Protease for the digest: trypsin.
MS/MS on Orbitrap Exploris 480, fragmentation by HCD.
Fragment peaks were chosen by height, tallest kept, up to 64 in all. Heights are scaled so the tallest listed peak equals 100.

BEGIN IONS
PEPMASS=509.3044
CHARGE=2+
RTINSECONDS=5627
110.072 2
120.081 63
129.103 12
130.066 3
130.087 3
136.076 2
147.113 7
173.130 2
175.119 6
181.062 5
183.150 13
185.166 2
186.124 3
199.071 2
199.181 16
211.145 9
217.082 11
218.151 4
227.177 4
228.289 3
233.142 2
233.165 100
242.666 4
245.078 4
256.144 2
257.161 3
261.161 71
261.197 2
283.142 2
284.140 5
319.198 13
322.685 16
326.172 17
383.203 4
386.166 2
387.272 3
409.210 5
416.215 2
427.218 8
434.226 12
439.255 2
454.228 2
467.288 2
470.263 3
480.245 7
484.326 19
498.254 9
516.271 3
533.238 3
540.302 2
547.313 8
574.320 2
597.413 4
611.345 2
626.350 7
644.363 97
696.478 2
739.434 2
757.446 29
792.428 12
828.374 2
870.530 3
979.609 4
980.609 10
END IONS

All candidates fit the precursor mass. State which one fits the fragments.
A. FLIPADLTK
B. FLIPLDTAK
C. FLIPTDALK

Option B.

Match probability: 0.99
Marked peaks:
120.081: F immonium
129.103: y(1)-18
130.087: y(1)-17
147.113: y(1)
183.150: internal IP-28
199.071: internal DT-18
199.181: internal LI-28
211.145: internal IP
217.082: internal DT
218.151: y(2)
227.177: internal LI
233.165: a(2)
261.161: b(2)
319.198: y(3)
322.685: y(6)(2+)
326.172: internal PLD
416.215: y(4)-18
427.218: internal PLDT
434.226: y(4)
439.255: internal IPLD
498.254: internal PLDTA
547.313: y(5)
626.350: y(6)-18
644.363: y(6)
739.434: y(7)-18
757.446: y(7)
870.530: y(8)
Probably co-isolated: DENGKPWVLPIVR, charge 3, m/z 508.29; its peaks: y(1) 175.119, b(2) 245.078, y(3) 387.272, y(4) 484.326, y(5) 597.413, y(6) 696.478, y(8) 979.609